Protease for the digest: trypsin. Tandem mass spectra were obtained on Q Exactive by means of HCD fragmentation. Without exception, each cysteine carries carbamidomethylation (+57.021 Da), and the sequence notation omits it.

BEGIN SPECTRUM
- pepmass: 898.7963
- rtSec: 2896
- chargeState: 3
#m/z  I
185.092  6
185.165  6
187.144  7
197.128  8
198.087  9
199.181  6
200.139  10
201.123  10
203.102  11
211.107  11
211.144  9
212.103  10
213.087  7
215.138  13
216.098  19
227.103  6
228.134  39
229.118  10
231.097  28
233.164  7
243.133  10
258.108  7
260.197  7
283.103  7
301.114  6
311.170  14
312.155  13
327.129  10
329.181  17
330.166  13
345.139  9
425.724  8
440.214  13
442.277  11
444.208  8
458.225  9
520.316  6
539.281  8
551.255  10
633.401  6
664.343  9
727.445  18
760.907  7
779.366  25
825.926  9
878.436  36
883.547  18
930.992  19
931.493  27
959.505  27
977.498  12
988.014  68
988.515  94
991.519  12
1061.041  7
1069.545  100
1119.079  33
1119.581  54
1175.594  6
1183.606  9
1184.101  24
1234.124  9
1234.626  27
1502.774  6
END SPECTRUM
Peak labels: {"internal LT-CO": 187.144, "internal LT-H2O": 197.128, "internal NT-H2O": 198.087, "a2": 200.139, "internal EV-CO": 201.123, "internal TE-CO": 203.102, "b2-NH3": 211.107, "internal PI": 211.144, "internal GGP": 212.103, "internal TE-H2O": 213.087, "internal LT": 215.138, "internal NT": 216.098, "b2": 228.134, "internal EV": 229.118, "internal TE": 231.097, "b3-H2O": 311.170, "b3-NH3": 312.155, "internal NTE-H2O": 327.129, "b3": 329.181, "internal TEV": 330.166, "internal NTE": 345.139, "b4-H2O": 440.214, "y8^2+": 442.277, "internal NTEV": 444.208, "b4": 458.225, "b5-H2O": 539.281, "y7": 727.445, "y14^2+": 825.926, "y8": 883.547, "y16^2+": 930.992, "y16^2+ iso1": 931.493, "y17^2+": 959.505, "y18^2+": 988.014, "y18^2+ iso1": 988.515, "y19-NH3^2+": 1061.041, "y19^2+": 1069.545, "y20^2+": 1119.079, "y20^2+ iso1": 1119.581, "y21^2+": 1183.606, "y21^2+ iso1": 1184.101, "y22^2+": 1234.124}
Hits: {"LNTEVYGGPIM[+15.9949]ATWFDRPLTLAGR": "tentative", "LNTEVYGGPIMSTWFDRPLTLAGR": "speculative"}